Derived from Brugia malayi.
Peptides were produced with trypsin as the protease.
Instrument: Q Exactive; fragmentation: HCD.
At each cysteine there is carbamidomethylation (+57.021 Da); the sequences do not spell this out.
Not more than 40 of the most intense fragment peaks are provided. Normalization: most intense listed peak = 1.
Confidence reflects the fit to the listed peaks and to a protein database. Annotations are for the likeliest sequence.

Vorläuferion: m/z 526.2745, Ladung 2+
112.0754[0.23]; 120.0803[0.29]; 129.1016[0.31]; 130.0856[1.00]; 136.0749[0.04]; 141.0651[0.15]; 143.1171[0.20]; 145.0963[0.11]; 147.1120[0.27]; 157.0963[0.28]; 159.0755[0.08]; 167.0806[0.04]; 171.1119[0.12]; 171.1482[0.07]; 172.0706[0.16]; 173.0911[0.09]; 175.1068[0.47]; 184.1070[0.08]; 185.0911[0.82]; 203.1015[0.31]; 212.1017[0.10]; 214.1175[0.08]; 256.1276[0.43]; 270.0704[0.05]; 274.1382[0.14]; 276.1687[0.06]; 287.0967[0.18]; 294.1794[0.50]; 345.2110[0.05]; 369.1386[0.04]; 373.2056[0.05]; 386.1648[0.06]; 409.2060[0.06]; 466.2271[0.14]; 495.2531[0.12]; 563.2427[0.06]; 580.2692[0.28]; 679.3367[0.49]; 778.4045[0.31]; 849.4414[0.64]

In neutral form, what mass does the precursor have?
The m/z less the proton mass (1.00728), all multiplied by 2, is 1050.534 Da.

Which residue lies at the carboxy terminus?
The residue is lysine (K).

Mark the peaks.
* 120.08 = imm(F)
* 129.10 = y1-H2O
* 130.09 = y1-NH3
* 143.12 = int. AV-CO
* 145.10 = int. TA-CO
* 147.11 = y1
* 171.11 = int. AV
* 172.07 = int. NG
* 173.09 = int. TA
* 175.11 = a2
* 185.09 = b2-H2O
* 203.10 = b2
* 214.12 = int. VN
* 256.13 = b3-H2O
* 274.14 = b3
* 276.17 = y2-H2O
* 287.10 = int. NGD
* 294.18 = y2
* 345.21 = a4
* 373.21 = b4
* 386.16 = int. VNGD
* 409.21 = y3
* 466.23 = y4
* 563.24 = y5-NH3
* 580.27 = y5
* 679.34 = y6
* 778.40 = y7
* 849.44 = y8

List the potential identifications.
TTAVVNGDFK
Assignment confidence: 99%
Alternatives: n/a

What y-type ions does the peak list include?
y1, y2, y3, y4, y5, y6, y7 and y8.

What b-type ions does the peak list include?
b2, b3 and b4.